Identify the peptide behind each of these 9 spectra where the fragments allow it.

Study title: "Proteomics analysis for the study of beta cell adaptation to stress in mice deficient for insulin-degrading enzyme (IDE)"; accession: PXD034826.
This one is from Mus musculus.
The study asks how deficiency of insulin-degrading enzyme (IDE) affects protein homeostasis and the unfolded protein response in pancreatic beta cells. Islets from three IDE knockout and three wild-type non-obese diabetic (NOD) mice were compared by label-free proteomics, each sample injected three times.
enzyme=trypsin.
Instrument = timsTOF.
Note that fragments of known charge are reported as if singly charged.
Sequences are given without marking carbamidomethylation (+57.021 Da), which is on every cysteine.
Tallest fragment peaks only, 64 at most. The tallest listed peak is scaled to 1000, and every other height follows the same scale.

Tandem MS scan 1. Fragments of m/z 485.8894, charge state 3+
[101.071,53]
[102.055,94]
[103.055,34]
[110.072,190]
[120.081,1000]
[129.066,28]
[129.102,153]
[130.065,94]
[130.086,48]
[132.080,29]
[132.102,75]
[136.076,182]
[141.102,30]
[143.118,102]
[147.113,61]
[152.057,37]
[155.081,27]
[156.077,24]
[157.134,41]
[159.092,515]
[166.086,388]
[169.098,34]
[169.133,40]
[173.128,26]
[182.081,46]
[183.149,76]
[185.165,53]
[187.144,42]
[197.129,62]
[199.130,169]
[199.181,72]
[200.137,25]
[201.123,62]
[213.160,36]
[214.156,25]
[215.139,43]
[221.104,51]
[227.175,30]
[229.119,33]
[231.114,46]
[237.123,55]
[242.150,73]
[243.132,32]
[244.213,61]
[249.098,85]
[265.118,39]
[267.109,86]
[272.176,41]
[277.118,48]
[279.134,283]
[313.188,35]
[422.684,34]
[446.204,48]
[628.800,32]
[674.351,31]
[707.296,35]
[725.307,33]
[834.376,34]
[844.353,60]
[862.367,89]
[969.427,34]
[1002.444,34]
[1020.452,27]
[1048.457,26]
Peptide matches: {"TTPEYDYQWPR": 0.60}
Fragment matches: 272.176 -> y(2), 707.296 -> b(6), 101.071 -> immonium Q, 102.055 -> immonium E, 136.076 -> immonium Y, 159.092 -> immonium W

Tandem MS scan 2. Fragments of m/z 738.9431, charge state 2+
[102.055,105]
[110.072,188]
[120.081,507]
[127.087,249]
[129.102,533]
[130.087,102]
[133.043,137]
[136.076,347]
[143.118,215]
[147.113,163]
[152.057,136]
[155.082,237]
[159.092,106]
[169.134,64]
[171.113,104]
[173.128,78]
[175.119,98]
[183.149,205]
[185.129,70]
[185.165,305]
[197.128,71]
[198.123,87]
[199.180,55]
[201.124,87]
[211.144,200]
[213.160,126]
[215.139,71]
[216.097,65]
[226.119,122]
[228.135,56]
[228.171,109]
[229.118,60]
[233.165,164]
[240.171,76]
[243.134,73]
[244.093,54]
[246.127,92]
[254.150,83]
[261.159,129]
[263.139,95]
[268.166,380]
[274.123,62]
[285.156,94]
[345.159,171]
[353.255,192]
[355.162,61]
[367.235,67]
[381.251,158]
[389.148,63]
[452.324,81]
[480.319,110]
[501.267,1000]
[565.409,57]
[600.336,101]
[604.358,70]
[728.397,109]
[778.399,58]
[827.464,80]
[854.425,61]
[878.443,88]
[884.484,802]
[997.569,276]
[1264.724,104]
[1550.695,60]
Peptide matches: {"VLGPLIGVQVPQEK": 0.99}
Fragment matches: 147.113 -> y(1), 501.267 -> y(4), 600.336 -> y(5), 728.397 -> y(6), 827.464 -> y(7), 884.484 -> y(8), 997.569 -> y(9), 604.358 -> y(11)++, 1264.724 -> y(12), 213.160 -> b(2), 367.235 -> b(4), 480.319 -> b(5), 129.102 -> y(1)-H2O, 130.087 -> y(1)-NH3, 185.165 -> a(2), 452.324 -> a(5), 268.166 -> internal LGP, 285.156 -> internal GVQ, 355.162 -> internal PQE, 381.251 -> internal LGPL, 102.055 -> immonium E

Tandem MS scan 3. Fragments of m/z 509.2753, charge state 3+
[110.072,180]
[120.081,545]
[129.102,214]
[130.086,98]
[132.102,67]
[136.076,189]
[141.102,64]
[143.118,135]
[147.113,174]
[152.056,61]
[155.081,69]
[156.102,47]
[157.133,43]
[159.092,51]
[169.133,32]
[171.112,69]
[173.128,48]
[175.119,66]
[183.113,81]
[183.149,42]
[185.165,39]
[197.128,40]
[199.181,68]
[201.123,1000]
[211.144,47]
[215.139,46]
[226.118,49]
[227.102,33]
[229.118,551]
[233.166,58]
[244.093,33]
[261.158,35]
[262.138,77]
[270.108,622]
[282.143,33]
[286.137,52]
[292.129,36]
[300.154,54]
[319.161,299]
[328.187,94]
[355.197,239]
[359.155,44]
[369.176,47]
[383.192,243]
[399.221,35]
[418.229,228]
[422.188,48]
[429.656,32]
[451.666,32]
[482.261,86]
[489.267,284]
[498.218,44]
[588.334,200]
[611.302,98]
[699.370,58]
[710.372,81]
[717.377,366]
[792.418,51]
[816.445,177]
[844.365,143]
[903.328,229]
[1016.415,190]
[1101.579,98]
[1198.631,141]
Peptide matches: {"DIVPGDIVEVAVGDK": 0.99}
Fragment matches: 147.113 -> y(1), 262.138 -> y(2), 319.161 -> y(3), 418.229 -> y(4), 489.267 -> y(5), 588.334 -> y(6), 717.377 -> y(7), 816.445 -> y(8), 1101.579 -> y(11), 1198.631 -> y(12), 229.118 -> b(2), 328.187 -> b(3), 482.261 -> b(5), 710.372 -> b(7), 129.102 -> y(1)-H2O, 130.086 -> y(1)-NH3, 699.370 -> y(7)-H2O, 201.123 -> a(2), 143.118 -> internal VA-CO, 155.081 -> internal PG, 169.133 -> internal VP-CO, 171.112 -> internal VA, 197.128 -> internal VP, 270.108 -> internal PGD, 282.143 -> internal EVA-H2O, 286.137 -> internal GDI, 300.154 -> internal EVA, 369.176 -> internal VPGD, 383.192 -> internal PGDI, 399.221 -> internal VEVA, 611.302 -> internal PGDIVE

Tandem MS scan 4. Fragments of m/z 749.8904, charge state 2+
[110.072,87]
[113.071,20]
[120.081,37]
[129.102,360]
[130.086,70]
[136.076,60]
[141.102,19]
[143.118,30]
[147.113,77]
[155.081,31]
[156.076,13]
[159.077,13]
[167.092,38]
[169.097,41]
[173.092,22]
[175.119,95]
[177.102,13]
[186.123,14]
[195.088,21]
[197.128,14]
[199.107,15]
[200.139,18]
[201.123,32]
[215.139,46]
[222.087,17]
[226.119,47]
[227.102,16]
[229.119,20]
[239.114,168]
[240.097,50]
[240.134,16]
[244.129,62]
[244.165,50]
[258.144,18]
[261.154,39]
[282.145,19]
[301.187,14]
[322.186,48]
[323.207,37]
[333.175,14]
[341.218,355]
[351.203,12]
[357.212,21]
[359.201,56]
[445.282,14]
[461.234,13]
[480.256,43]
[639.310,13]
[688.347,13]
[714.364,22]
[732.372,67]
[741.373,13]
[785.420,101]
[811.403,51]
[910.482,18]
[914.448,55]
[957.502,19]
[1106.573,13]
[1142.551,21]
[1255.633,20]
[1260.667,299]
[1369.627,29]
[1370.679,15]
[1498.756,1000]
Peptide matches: {"KDIEVEPVQQGEK": 0.90}
Fragment matches: 147.113 -> y(1), 333.175 -> y(3), 461.234 -> y(4), 785.420 -> y(7), 914.448 -> y(8), 1142.551 -> y(10), 1255.633 -> y(11), 1370.679 -> y(12), 244.129 -> b(2), 357.212 -> b(3), 714.364 -> b(6), 910.482 -> b(8), 129.102 -> y(1)-H2O, 130.086 -> y(1)-NH3, 258.144 -> y(2)-H2O, 226.119 -> b(2)-H2O, 227.102 -> b(2)-NH3, 741.373 -> precursor-NH3++

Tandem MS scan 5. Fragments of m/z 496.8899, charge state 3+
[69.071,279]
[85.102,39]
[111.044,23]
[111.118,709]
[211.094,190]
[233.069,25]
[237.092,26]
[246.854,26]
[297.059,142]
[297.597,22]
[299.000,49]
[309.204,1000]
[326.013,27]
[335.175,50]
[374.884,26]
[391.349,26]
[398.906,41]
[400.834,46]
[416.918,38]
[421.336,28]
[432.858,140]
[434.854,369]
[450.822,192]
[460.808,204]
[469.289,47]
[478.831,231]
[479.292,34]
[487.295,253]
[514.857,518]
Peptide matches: {"ICHGQPCSKCNK": 0.60}
Fragment matches: 211.094 -> y(3)++

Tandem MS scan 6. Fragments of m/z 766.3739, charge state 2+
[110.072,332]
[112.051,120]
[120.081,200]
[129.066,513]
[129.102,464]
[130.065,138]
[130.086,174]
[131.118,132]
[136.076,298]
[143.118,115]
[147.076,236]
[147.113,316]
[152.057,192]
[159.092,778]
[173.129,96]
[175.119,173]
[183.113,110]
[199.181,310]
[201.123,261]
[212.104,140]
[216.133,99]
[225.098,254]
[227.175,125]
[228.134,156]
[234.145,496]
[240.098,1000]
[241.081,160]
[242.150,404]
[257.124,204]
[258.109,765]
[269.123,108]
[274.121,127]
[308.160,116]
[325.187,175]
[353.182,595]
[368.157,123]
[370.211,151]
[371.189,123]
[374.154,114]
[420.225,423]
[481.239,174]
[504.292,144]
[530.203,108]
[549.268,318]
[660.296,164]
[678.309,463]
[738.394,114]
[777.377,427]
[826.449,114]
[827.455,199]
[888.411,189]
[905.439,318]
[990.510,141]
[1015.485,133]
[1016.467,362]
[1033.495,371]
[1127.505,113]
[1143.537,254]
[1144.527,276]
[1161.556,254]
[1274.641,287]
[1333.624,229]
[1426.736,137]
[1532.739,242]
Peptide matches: {"EQLQQQVEEWSK": 0.99}
Fragment matches: 147.113 -> y(1), 234.145 -> y(2), 420.225 -> y(3), 549.268 -> y(4), 678.309 -> y(5), 777.377 -> y(6), 905.439 -> y(7), 1033.495 -> y(8), 1161.556 -> y(9), 1274.641 -> y(10), 258.109 -> b(2), 371.189 -> b(3), 129.102 -> y(1)-H2O, 130.086 -> y(1)-NH3, 216.133 -> y(2)-H2O, 660.296 -> y(5)-H2O, 888.411 -> y(7)-NH3, 1015.485 -> y(8)-H2O, 1016.467 -> y(8)-NH3, 1143.537 -> y(9)-H2O, 1144.527 -> y(9)-NH3, 240.098 -> b(2)-H2O, 241.081 -> b(2)-NH3, 353.182 -> b(3)-H2O, 481.239 -> b(4)-H2O, 228.134 -> internal QV, 242.150 -> internal QL, 257.124 -> internal QQ, 274.121 -> internal WS, 370.211 -> internal QLQ, 159.092 -> immonium W

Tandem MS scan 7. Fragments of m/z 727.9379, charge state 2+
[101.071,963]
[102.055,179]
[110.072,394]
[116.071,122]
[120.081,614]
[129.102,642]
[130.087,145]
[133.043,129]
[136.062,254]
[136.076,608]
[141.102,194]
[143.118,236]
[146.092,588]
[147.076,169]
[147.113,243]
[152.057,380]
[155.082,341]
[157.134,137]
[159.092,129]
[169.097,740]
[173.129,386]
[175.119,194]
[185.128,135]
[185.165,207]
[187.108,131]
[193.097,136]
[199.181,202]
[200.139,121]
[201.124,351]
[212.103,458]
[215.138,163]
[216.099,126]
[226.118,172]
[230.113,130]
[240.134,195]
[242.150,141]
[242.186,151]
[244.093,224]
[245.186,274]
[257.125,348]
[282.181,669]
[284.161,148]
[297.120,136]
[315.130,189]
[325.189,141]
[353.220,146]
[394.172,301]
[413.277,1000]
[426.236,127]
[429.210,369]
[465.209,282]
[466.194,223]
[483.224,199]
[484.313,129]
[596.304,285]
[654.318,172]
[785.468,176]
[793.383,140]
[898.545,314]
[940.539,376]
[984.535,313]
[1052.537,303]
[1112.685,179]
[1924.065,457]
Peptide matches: {"ATGLTILQSGIRPK": 0.90}
Fragment matches: 147.113 -> y(1), 785.468 -> y(7), 898.545 -> y(8), 1112.685 -> y(10), 230.113 -> b(3), 129.102 -> y(1)-H2O, 130.087 -> y(1)-NH3, 155.082 -> b(2)-H2O, 212.103 -> b(3)-H2O, 325.189 -> b(4)-H2O, 426.236 -> b(5)-H2O, 101.071 -> immonium Q

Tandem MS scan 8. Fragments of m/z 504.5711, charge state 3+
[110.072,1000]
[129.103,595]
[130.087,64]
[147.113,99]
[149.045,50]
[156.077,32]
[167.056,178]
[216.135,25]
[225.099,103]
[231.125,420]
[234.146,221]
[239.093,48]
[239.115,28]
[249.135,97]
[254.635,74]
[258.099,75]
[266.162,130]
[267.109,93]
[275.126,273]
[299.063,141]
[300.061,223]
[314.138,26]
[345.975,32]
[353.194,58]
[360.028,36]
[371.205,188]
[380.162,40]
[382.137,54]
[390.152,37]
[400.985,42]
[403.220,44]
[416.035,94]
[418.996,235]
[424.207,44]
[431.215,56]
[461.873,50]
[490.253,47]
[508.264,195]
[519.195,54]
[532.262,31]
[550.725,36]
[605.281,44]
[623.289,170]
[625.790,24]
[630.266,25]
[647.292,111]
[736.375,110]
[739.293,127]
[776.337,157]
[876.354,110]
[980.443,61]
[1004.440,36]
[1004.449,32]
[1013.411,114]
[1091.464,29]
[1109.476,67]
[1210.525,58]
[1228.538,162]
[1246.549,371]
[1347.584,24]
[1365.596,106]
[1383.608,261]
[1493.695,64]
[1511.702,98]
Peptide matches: {"KHHEDEIDHHSK": 0.99}
Fragment matches: 147.113 -> y(1), 234.146 -> y(2), 371.205 -> y(3), 508.264 -> y(4), 254.635 -> y(4)++, 623.289 -> y(5), 736.375 -> y(6), 980.443 -> y(8), 1246.549 -> y(10), 1383.608 -> y(11), 461.873 -> y(11)+++, 266.162 -> b(2), 403.220 -> b(3), 532.262 -> b(4), 647.292 -> b(5), 776.337 -> b(6), 1004.440 -> b(8), 1365.596 -> b(11), 129.103 -> y(1)-H2O, 130.087 -> y(1)-NH3, 216.135 -> y(2)-H2O, 353.194 -> y(3)-H2O, 490.253 -> y(4)-H2O, 605.281 -> y(5)-H2O, 424.207 -> y(7)-H2O++, 1228.538 -> y(10)-H2O, 249.135 -> b(2)-NH3, 630.266 -> b(5)-NH3, 1347.584 -> b(11)-H2O, 1511.702 -> precursor, 225.099 -> internal HS, 239.115 -> internal HE-CO, 267.109 -> internal HE, 275.126 -> internal HH, 382.137 -> internal HED, 390.152 -> internal DHH, 519.195 -> internal HHED, 110.072 -> immonium H

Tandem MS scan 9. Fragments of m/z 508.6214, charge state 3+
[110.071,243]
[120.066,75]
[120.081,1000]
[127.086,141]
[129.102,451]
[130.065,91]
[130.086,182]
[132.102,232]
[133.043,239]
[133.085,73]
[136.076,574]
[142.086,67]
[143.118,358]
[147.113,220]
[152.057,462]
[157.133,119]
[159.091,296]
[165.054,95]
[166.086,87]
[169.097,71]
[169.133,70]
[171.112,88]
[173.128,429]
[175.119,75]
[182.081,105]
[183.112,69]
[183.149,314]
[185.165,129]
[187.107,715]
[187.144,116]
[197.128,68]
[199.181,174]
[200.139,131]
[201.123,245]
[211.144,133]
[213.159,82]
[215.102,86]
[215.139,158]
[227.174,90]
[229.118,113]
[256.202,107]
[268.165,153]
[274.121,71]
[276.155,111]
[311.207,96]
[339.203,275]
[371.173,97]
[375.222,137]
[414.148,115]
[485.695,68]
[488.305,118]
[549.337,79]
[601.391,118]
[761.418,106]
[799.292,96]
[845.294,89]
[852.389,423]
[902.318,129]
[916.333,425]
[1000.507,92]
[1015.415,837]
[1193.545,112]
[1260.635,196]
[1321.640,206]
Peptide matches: {"DVPLGAPLCIIVEK": 0.90}
Fragment matches: 147.113 -> y(1), 276.155 -> y(2), 375.222 -> y(3), 488.305 -> y(4), 601.391 -> y(5), 761.418 -> y(6), 215.102 -> b(2), 129.102 -> y(1)-H2O, 130.086 -> y(1)-NH3, 187.107 -> a(2), 133.043 -> immonium C(cam)